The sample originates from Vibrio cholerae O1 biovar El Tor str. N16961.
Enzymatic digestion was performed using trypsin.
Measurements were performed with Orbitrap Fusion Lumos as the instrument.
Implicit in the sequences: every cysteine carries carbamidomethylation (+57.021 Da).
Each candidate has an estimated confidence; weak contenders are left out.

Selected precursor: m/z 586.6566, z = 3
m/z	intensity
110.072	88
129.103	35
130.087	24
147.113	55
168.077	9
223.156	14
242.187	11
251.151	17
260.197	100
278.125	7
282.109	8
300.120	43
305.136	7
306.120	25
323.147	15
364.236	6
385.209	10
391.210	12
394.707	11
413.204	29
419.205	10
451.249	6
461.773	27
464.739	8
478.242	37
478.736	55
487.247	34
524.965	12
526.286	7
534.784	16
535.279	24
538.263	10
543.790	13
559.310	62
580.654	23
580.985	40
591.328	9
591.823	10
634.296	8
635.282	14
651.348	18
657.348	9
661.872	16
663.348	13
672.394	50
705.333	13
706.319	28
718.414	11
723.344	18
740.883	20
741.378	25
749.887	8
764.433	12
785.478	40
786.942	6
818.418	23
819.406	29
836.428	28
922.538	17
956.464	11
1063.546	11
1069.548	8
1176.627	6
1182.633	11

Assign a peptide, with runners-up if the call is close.
- QGHITDAIHILPSDIK - 99%

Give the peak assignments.
110.072 imm(H), 129.103 y1-H2O, 130.087 y1-NH3, 147.113 y1, 168.077 b2-H2O, 223.156 int(HI-CO), 242.187 y2-H2O, 251.151 int(HI), 260.197 y2, 282.109 int(PSD-H2O), 300.120 int(PSD), 305.136 b3-H2O, 306.120 b3-NH3, 323.147 b3, 364.236 int(IHI), 413.204 int(LPSD), 419.205 b4-NH3, 461.773 y8++, 478.242 b9-H2O++, 478.736 b9-NH3++, 487.247 b9++, 524.965 y14+++, 534.784 b10-H2O++, 535.279 b10-NH3++, 543.790 b10++, 559.310 y5, 580.654 parent-H2O+++, 580.985 parent-NH3+++, 591.328 b11-H2O++, 591.823 b11-NH3++, 634.296 b6-H2O, 635.282 b6-NH3, 661.872 y12++, 672.394 y6, 705.333 b7-H2O, 706.319 b7-NH3, 718.414 y13++, 723.344 b7, 740.883 b14-H2O++, 741.378 b14-NH3++, 749.887 b14++, 785.478 y7, 786.942 y14++, 818.418 b8-H2O, 819.406 b8-NH3, 836.428 b8, 922.538 y8, 956.464 b9-NH3, 1069.548 b10-NH3, 1182.633 b11-NH3